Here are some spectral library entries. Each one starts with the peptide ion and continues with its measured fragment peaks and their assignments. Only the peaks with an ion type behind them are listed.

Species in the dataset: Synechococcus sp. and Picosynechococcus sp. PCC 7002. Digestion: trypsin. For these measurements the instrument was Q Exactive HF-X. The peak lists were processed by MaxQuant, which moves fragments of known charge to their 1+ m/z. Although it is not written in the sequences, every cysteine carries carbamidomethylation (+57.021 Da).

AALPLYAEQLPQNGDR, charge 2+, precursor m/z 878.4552
211.142	49	internal LP
228.169	13	a_3+
256.165	9	b_3+
324.227	13	internal LPL
374.207	22	internal PLY
445.242	10	internal PLYA
461.204	12	y_4+
686.320	100	y_6+
702.345	14	y_12++
799.406	28	y_7+
927.448	21	y_8+
1056.495	21	y_9+
1127.538	61	y_10+
1290.599	54	y_11+
1403.655	11	y_12+
1500.734	45	y_13+
Conf.: 99%

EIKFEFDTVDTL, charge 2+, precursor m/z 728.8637
201.123	12	internal TV
215.102	12	internal VD
215.139	71	a_2+
217.081	100	internal DT
233.149	98	y_2+
243.133	14	b_2+
263.102	9	internal FD
277.117	20	internal FE
298.140	12	internal DTV-H2O
316.150	24	internal DTV
330.165	43	y_3-H2O+
353.219	13	b_3-H2O+
496.738	13	b_8-H2O++
500.285	22	b_4-H2O+
518.294	14	b_4+
552.278	14	internal KFEF
629.329	20	b_5-H2O+
647.341	18	b_5+
776.394	18	b_6-H2O+
891.422	24	b_7-H2O+
909.423	26	b_7+
992.465	36	b_8-H2O+
1010.471	19	b_8+
1091.537	13	b_9-H2O+
1109.544	10	b_9+
1206.545	11	b_10-H2O+
1224.572	18	b_10+
Conf.: 99%